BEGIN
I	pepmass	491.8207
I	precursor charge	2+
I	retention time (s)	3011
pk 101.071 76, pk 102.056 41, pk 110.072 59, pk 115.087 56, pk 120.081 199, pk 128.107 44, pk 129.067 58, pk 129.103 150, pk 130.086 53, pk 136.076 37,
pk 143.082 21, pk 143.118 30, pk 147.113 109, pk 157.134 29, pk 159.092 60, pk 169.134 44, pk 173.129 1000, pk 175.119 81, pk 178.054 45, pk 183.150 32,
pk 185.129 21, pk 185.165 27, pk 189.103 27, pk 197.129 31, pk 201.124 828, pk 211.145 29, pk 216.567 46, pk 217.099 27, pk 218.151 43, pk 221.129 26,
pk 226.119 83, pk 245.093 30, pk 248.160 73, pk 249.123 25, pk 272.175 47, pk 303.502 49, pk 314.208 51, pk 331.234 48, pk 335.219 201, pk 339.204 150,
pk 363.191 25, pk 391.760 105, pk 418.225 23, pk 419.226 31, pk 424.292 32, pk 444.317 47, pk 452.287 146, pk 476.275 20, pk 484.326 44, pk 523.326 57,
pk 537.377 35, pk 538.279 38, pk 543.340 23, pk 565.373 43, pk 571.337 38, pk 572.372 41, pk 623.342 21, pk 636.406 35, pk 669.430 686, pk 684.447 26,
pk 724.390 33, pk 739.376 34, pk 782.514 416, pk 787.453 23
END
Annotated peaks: y1 at 147.113; y2 at 218.151; y3 at 331.234; y4 at 444.317; y5 at 572.372; y6 at 669.430; y6(2+) at 335.219; y7 at 782.514; y7(2+) at 391.760; b2 at 201.124; b3 at 314.208; y1-18 at 129.103; y1-17 at 130.086; a2 at 173.129; int(IA-28) at 157.134; int(LP-28) at 183.150; int(IA) at 185.129; int(LP) at 211.145; int(PQ) at 226.119; int(LPQ) at 339.204; int(LPQL) at 452.287; int(PQLIA) at 523.326; imm(Q) at 101.071
Rank 1: TVLPQLIAK - 99%
Modified residues: none
Chemical formula: C46H83N11O12
Theoretical neutral mass: 981.6223 Da
Mass error: +4.7 ppm
Matched intensity: 72%
Cleavages seen: 7 of 8
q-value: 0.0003

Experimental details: This sample is of Cohnella sp. origin. The protease used was trypsin. Instrument: Q Exactive HF (fragmentation by HCD).